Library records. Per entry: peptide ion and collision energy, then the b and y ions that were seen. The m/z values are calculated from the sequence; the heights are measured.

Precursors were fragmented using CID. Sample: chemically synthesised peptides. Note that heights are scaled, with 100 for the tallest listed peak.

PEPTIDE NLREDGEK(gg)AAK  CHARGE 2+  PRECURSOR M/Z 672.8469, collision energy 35
- MZ:218.150, intensity:9.0, id:y2
- MZ:228.134, intensity:4.0, id:b2
- MZ:289.187, intensity:14.0, id:y3
- MZ:314.656, intensity:11.0, id:b5++
- MZ:330.687, intensity:7.0, id:y5++
- MZ:343.167, intensity:1.0, id:b6++
- MZ:359.198, intensity:3.0, id:y6++
- MZ:384.235, intensity:12.0, id:b3
- MZ:407.688, intensity:1.0, id:b7++
- MZ:416.712, intensity:3.0, id:y7++
- MZ:481.233, intensity:4.0, id:y8++
- MZ:513.278, intensity:14.0, id:b4
- MZ:528.757, intensity:12.0, id:b8++
- MZ:531.325, intensity:32.0, id:y4
- MZ:559.283, intensity:25.0, id:y9++
- MZ:564.276, intensity:15.0, id:b9++
- MZ:599.794, intensity:40.0, id:b10++
- MZ:615.826, intensity:72.0, id:y10++
- MZ:628.305, intensity:100.0, id:b5
- MZ:660.367, intensity:7.0, id:y5
- MZ:685.326, intensity:7.0, id:b6
- MZ:717.389, intensity:59.0, id:y6
- MZ:814.369, intensity:56.0, id:b7
- MZ:832.416, intensity:14.0, id:y7
- MZ:961.458, intensity:9.0, id:y8
- MZ:1056.507, intensity:18.0, id:b8
- MZ:1117.560, intensity:2.0, id:y9
- MZ:1127.544, intensity:36.0, id:b9
- MZ:1198.581, intensity:50.0, id:b10

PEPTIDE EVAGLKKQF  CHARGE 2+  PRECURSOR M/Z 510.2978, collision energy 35
- MZ:166.086, intensity:3.0, id:y1
- MZ:229.118, intensity:13.0, id:b2
- MZ:275.671, intensity:21.0, id:y4++
- MZ:294.145, intensity:10.0, id:y2
- MZ:300.155, intensity:3.0, id:b3
- MZ:332.213, intensity:2.0, id:y5++
- MZ:357.177, intensity:3.0, id:b4
- MZ:360.724, intensity:10.0, id:y6++
- MZ:363.729, intensity:6.0, id:b7++
- MZ:396.242, intensity:100.0, id:y7++
- MZ:422.240, intensity:13.0, id:y3
- MZ:427.758, intensity:55.0, id:b8++
- MZ:445.777, intensity:26.0, id:y8++
- MZ:470.261, intensity:11.0, id:b5
- MZ:550.335, intensity:24.0, id:y4
- MZ:598.356, intensity:4.0, id:b6
- MZ:663.419, intensity:8.0, id:y5
- MZ:720.440, intensity:26.0, id:y6
- MZ:726.451, intensity:31.0, id:b7
- MZ:791.477, intensity:53.0, id:y7
- MZ:854.509, intensity:4.0, id:b8
- MZ:890.546, intensity:2.0, id:y8

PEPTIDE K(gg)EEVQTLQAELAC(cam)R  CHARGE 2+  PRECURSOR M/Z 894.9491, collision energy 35
- MZ:335.150, intensity:11.0, id:y2
- MZ:372.188, intensity:17.0, id:b2
- MZ:406.187, intensity:30.0, id:y3
- MZ:471.748, intensity:2.0, id:b7++
- MZ:501.230, intensity:24.0, id:b3
- MZ:519.271, intensity:51.0, id:y4
- MZ:571.296, intensity:2.0, id:b9++
- MZ:595.303, intensity:2.0, id:y10++
- MZ:600.299, intensity:42.0, id:b4
- MZ:644.838, intensity:2.0, id:y11++
- MZ:648.313, intensity:45.0, id:y5
- MZ:692.359, intensity:3.0, id:b11++
- MZ:709.359, intensity:2.0, id:y12++
- MZ:719.350, intensity:89.0, id:y6
- MZ:728.357, intensity:30.0, id:b5
- MZ:773.880, intensity:2.0, id:y13++
- MZ:829.405, intensity:38.0, id:b6
- MZ:847.409, intensity:100.0, id:y7
- MZ:942.489, intensity:50.0, id:b7
- MZ:960.493, intensity:46.0, id:y8
- MZ:1061.541, intensity:80.0, id:y9
- MZ:1070.548, intensity:40.0, id:b8
- MZ:1141.585, intensity:20.0, id:b9
- MZ:1189.599, intensity:86.0, id:y10
- MZ:1270.627, intensity:31.0, id:b10
- MZ:1288.668, intensity:46.0, id:y11
- MZ:1383.711, intensity:24.0, id:b11
- MZ:1417.710, intensity:45.0, id:y12
- MZ:1454.749, intensity:21.0, id:b12
- MZ:1546.753, intensity:3.0, id:y13
- MZ:1614.779, intensity:9.0, id:b13

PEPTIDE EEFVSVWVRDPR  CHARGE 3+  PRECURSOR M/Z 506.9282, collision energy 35
- MZ:175.119, intensity:5.0, id:y1
- MZ:259.092, intensity:2.0, id:b2
- MZ:272.172, intensity:100.0, id:y2
- MZ:321.688, intensity:2.0, id:y5++
- MZ:414.727, intensity:14.0, id:y6++
- MZ:464.262, intensity:8.0, id:y7++
- MZ:557.312, intensity:24.0, id:y9++
- MZ:624.306, intensity:34.0, id:b10++
- MZ:630.846, intensity:11.0, id:y10++

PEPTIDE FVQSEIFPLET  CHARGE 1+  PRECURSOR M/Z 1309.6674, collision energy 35
- MZ:459.245, intensity:18.0, id:y4
- MZ:591.277, intensity:5.0, id:b5
- MZ:606.313, intensity:50.0, id:y5
- MZ:704.361, intensity:16.0, id:b6
- MZ:719.397, intensity:5.0, id:y6
- MZ:848.440, intensity:1.0, id:y7
- MZ:851.430, intensity:76.0, id:b7
- MZ:935.472, intensity:2.0, id:y8
- MZ:948.483, intensity:5.0, id:b8
- MZ:1061.567, intensity:21.0, id:b9
- MZ:1063.531, intensity:4.0, id:y9
- MZ:1162.599, intensity:5.0, id:y10
- MZ:1190.609, intensity:100.0, id:b10

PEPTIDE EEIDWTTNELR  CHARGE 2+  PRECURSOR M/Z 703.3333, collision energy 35
- MZ:259.092, intensity:7.0, id:b2
- MZ:288.203, intensity:10.0, id:y2
- MZ:372.177, intensity:4.0, id:b3
- MZ:417.246, intensity:8.0, id:y3
- MZ:460.235, intensity:3.0, id:y7++
- MZ:487.203, intensity:4.0, id:b4
- MZ:517.749, intensity:2.0, id:y8++
- MZ:531.289, intensity:18.0, id:y4
- MZ:574.291, intensity:10.0, id:y9++
- MZ:632.336, intensity:41.0, id:y5
- MZ:638.812, intensity:2.0, id:y10++
- MZ:673.283, intensity:15.0, id:b5
- MZ:733.384, intensity:100.0, id:y6
- MZ:774.330, intensity:5.0, id:b6
- MZ:875.378, intensity:2.0, id:b7
- MZ:919.463, intensity:34.0, id:y7
- MZ:989.421, intensity:1.0, id:b8
- MZ:1034.490, intensity:39.0, id:y8
- MZ:1118.464, intensity:3.0, id:b9
- MZ:1147.574, intensity:13.0, id:y9
- MZ:1231.548, intensity:4.0, id:b10

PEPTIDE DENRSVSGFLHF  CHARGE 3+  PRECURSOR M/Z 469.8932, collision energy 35
- MZ:166.086, intensity:3.0, id:y1
- MZ:245.077, intensity:10.0, id:b2
- MZ:258.114, intensity:1.0, id:b4++
- MZ:282.152, intensity:3.0, id:y4++
- MZ:301.630, intensity:4.0, id:b5++
- MZ:303.145, intensity:3.0, id:y2
- MZ:310.663, intensity:3.0, id:y5++
- MZ:351.164, intensity:38.0, id:b6++
- MZ:354.179, intensity:40.0, id:y6++
- MZ:359.120, intensity:1.0, id:b3
- MZ:394.680, intensity:15.0, id:b7++
- MZ:403.713, intensity:2.0, id:y7++
- MZ:416.229, intensity:10.0, id:y3
- MZ:423.191, intensity:5.0, id:b8++
- MZ:447.229, intensity:2.0, id:y8++
- MZ:496.725, intensity:4.0, id:b9++
- MZ:515.221, intensity:4.0, id:b4
- MZ:525.280, intensity:6.0, id:y9++
- MZ:553.267, intensity:1.0, id:b10++
- MZ:563.298, intensity:15.0, id:y4
- MZ:582.301, intensity:30.0, id:y10++
- MZ:602.253, intensity:11.0, id:b5
- MZ:620.319, intensity:29.0, id:y5
- MZ:621.797, intensity:16.0, id:b11++
- MZ:646.823, intensity:2.0, id:y11++
- MZ:701.321, intensity:28.0, id:b6
- MZ:707.351, intensity:100.0, id:y6
- MZ:788.353, intensity:2.0, id:b7
- MZ:806.420, intensity:1.0, id:y7

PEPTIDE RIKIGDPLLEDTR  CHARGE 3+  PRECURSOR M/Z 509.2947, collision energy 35
- MZ:175.119, intensity:1.0, id:y1
- MZ:270.192, intensity:3.0, id:b2
- MZ:276.167, intensity:70.0, id:y2
- MZ:342.214, intensity:39.0, id:b6++
- MZ:391.194, intensity:6.0, id:y3
- MZ:398.287, intensity:5.0, id:b3
- MZ:422.232, intensity:22.0, id:y7++
- MZ:447.282, intensity:18.0, id:b8++
- MZ:479.746, intensity:2.0, id:y8++
- MZ:520.236, intensity:9.0, id:y4
- MZ:568.393, intensity:18.0, id:b5
- MZ:625.859, intensity:100.0, id:b11++
- MZ:633.320, intensity:27.0, id:y5
- MZ:683.420, intensity:33.0, id:b6
- MZ:685.388, intensity:4.0, id:y12++
- MZ:746.404, intensity:4.0, id:y6
- MZ:843.457, intensity:28.0, id:y7
- MZ:893.557, intensity:1.0, id:b8

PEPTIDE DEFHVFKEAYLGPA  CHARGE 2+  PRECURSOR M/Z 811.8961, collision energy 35
- MZ:244.129, intensity:14.0, id:y3
- MZ:245.077, intensity:2.0, id:b2
- MZ:357.213, intensity:11.0, id:y4
- MZ:520.277, intensity:14.0, id:y5
- MZ:529.204, intensity:39.0, id:b4
- MZ:552.261, intensity:2.0, id:b9++
- MZ:591.314, intensity:4.0, id:y6
- MZ:616.327, intensity:23.0, id:y11++
- MZ:628.273, intensity:68.0, id:b5
- MZ:633.793, intensity:7.0, id:b10++
- MZ:689.861, intensity:56.0, id:y12++
- MZ:718.846, intensity:27.0, id:b12++
- MZ:720.356, intensity:5.0, id:y7
- MZ:754.383, intensity:15.0, id:y13++
- MZ:767.372, intensity:17.0, id:b13++
- MZ:775.341, intensity:40.0, id:b6
- MZ:848.451, intensity:25.0, id:y8
- MZ:903.436, intensity:9.0, id:b7
- MZ:995.520, intensity:100.0, id:y9
- MZ:1032.479, intensity:5.0, id:b8
- MZ:1094.588, intensity:41.0, id:y10
- MZ:1103.516, intensity:37.0, id:b9
- MZ:1231.647, intensity:6.0, id:y11
- MZ:1266.579, intensity:51.0, id:b10
- MZ:1378.715, intensity:1.0, id:y12
- MZ:1379.663, intensity:84.0, id:b11
- MZ:1436.684, intensity:72.0, id:b12

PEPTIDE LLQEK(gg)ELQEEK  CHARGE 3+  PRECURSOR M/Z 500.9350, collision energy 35
- MZ:147.113, intensity:6.0, id:y1
- MZ:227.175, intensity:42.0, id:b2
- MZ:267.132, intensity:2.0, id:y4++
- MZ:276.155, intensity:10.0, id:y2
- MZ:323.674, intensity:13.0, id:y5++
- MZ:355.234, intensity:18.0, id:b3
- MZ:363.711, intensity:6.0, id:b5++
- MZ:388.195, intensity:5.0, id:y6++
- MZ:405.198, intensity:17.0, id:y3
- MZ:428.232, intensity:43.0, id:b6++
- MZ:484.277, intensity:46.0, id:b4
- MZ:509.264, intensity:6.0, id:y7++
- MZ:533.257, intensity:43.0, id:y4
- MZ:548.803, intensity:13.0, id:b8++
- MZ:573.786, intensity:31.0, id:y8++
- MZ:613.325, intensity:24.0, id:b9++
- MZ:637.815, intensity:100.0, id:y9++
- MZ:646.341, intensity:28.0, id:y5
- MZ:677.846, intensity:9.0, id:b10++
- MZ:694.357, intensity:59.0, id:y10++
- MZ:726.414, intensity:7.0, id:b5
- MZ:775.383, intensity:24.0, id:y6
- MZ:855.457, intensity:12.0, id:b6
- MZ:968.541, intensity:2.0, id:b7

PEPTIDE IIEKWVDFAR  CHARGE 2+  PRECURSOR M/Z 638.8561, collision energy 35
- MZ:227.175, intensity:3.0, id:b2
- MZ:246.156, intensity:3.0, id:y2
- MZ:356.218, intensity:5.0, id:b3
- MZ:393.224, intensity:72.0, id:y3
- MZ:397.203, intensity:4.0, id:y6++
- MZ:442.747, intensity:1.0, id:b7++
- MZ:461.251, intensity:1.0, id:y7++
- MZ:484.313, intensity:16.0, id:b4
- MZ:508.251, intensity:32.0, id:y4
- MZ:516.282, intensity:3.0, id:b8++
- MZ:525.772, intensity:2.0, id:y8++
- MZ:551.800, intensity:2.0, id:b9++
- MZ:582.314, intensity:7.0, id:y9++
- MZ:607.320, intensity:57.0, id:y5
- MZ:670.392, intensity:17.0, id:b5
- MZ:769.461, intensity:21.0, id:b6
- MZ:793.399, intensity:100.0, id:y6
- MZ:884.488, intensity:64.0, id:b7
- MZ:1031.556, intensity:5.0, id:b8
- MZ:1050.537, intensity:2.0, id:y8
- MZ:1102.593, intensity:10.0, id:b9